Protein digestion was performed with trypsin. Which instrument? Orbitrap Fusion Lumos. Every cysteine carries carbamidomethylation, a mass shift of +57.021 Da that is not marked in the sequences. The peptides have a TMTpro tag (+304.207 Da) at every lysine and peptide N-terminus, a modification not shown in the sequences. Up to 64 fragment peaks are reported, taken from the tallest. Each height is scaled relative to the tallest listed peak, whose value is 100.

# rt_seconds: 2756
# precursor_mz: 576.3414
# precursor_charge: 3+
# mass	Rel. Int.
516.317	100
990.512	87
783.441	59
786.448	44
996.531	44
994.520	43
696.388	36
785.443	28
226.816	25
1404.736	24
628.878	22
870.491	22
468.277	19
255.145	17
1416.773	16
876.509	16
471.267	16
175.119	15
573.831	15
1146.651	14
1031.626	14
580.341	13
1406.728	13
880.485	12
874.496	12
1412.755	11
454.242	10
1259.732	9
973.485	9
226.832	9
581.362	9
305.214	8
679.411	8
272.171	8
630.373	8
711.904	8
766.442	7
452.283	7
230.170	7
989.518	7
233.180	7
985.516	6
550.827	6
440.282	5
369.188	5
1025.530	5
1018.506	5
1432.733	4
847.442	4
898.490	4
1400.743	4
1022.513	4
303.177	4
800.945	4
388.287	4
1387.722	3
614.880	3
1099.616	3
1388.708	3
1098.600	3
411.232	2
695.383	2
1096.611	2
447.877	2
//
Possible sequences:
* YLN[Deamidated]GAKPAGAR - 99%
Modified residues: deamidation on N3
Molecular formula: C65[13C]14H129N17[15N]4O21
Precursor error: +0.0 ppm
Cleavages seen: 7 of 10
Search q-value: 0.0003
Precursor neutral mass: 1726.002 Da
Stretches of unproven order: G4-A5, P7-A8, G9-A10
Fragment ions:
* 175.119 = y1
* 303.177 = y3
* 305.214 = cleaved tag
* 440.282 = a1
* 452.283 = y6^2
* 454.242 = y5-17
* 468.277 = b1
* 471.267 = y5
* 516.317 = y8^2
* 573.831 = y9^2
* 581.362 = b2
* 628.878 = b6^2
* 630.373 = y10^2
* 696.388 = b3
* 1031.626 = y8
* 1146.651 = y9
* 1259.732 = y10